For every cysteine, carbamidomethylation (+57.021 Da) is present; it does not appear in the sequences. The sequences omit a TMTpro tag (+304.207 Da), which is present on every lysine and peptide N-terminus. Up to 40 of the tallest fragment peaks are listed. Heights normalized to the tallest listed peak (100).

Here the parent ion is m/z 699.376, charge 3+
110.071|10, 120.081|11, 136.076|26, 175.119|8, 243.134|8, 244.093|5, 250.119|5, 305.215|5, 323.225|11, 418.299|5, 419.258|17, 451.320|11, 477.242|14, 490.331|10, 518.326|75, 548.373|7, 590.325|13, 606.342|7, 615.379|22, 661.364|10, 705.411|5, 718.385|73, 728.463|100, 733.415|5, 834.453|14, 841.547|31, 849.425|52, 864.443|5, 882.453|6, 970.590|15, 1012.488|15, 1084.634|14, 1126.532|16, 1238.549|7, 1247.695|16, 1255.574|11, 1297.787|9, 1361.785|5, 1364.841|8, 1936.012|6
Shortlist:
* NVPLLENYMGALSQSR, confident
Mods: only the fixed ones; Formula: C85[13C]7H151N23[15N]2O28S; Intensity explained: 81%; From protein: Hydroxylysine kinase (Hykk, A6J4N2); Location: 183-198; Organism: Rattus norvegicus
Assignments:
110.071|10 ?, 120.081|11 ?, 136.076|26 imm(Y), 175.119|8 y1, 243.134|8 int LE, 244.093|5 int EN, 250.119|5 ?, 305.215|5 intact tag, 323.225|11 ?, 418.299|5 ?, 419.258|17 b1, 451.320|11 ?, 477.242|14 y4, 490.331|10 a2, 518.326|75 b2, 548.373|7 ?, 590.325|13 y5, 606.342|7 ?, 615.379|22 b3, 661.364|10 y6, 705.411|5 ?, 718.385|73 y7, 728.463|100 b4, 733.415|5 ?, 834.453|14 ?, 841.547|31 b5, 849.425|52 y8, 864.443|5 ?, 882.453|6 ?, 970.590|15 b6, 1012.488|15 y9, 1084.634|14 b7, 1126.532|16 y10, 1238.549|7 y11-NH3, 1247.695|16 b8, 1255.574|11 y11, 1297.787|9 ?, 1361.785|5 ?, 1364.841|8 ?, 1936.012|6 ?

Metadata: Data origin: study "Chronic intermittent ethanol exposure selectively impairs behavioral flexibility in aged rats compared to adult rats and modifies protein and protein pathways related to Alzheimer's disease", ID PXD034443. The sample comes from Rattus norvegicus. The sample: material: hippocampus; time: aged (70 weeks old at start); tmt mix: ethanol gavage and water gavage rats; fraction: 14. Proteins were cut into peptides with trypsin. The instrument in this experiment was Q Exactive HF.